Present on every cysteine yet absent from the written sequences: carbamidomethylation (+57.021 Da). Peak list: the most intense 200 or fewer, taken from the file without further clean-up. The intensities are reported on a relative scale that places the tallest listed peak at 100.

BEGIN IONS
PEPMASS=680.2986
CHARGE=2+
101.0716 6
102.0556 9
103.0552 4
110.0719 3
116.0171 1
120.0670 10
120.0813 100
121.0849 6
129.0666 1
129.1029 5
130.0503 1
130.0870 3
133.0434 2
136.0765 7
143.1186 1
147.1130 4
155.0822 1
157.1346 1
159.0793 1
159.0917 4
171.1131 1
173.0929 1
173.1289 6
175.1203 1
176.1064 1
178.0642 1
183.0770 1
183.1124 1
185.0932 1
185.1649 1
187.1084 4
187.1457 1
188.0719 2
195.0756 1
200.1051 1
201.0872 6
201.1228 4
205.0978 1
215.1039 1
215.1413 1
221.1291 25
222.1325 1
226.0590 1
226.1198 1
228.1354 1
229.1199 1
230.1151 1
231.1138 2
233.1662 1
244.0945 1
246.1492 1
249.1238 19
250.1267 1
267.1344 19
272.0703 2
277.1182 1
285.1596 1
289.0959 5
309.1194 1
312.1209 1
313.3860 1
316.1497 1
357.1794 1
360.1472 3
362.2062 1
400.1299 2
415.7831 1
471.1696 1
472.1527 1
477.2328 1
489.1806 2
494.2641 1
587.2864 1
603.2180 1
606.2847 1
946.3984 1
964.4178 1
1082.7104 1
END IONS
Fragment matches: y1+ = 120.0670; y2+ = 267.1344; b2+ = 249.1238; b3+ = 362.2062; b4+ = 477.2328; b8+ = 964.4178; y1-H2O+ = 102.0556; b2-H2O+ = 231.1138; b5-H2O+ = 587.2864; b8-H2O+ = 946.3984; a2+ = 221.1291; int AE-CO = 173.0929; int AE-H2O = 183.0770; int QA = 200.1051; int AE = 201.0872; int LD-CO = 201.1228; int LD = 229.1199; int DQ = 244.0945; int EF = 277.1182; int QC = 289.0959; int LDQ = 357.1794; imm Q = 101.0716; imm F = 120.0813; imm C(cam) = 133.0434; imm F M+1 = 121.0849; a2+ M+1 = 222.1325; b2+ M+1 = 250.1267
Best hit: TFLDQCQAEFT (confidence 30%); else something else (confidence 70%)
Precursor neutral mass: 1358.583 Da

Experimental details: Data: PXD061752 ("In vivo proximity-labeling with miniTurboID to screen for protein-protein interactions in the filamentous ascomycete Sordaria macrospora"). Sample: Sordaria macrospora. Sample details: material: mycelium, biotin affinity-enriched proteins; medium: Biomalt maize medium. Protein digestion was performed with trypsin. Run on Q Exactive HF. Where isotope peaks gave a fragment's charge, it was converted to its singly charged m/z.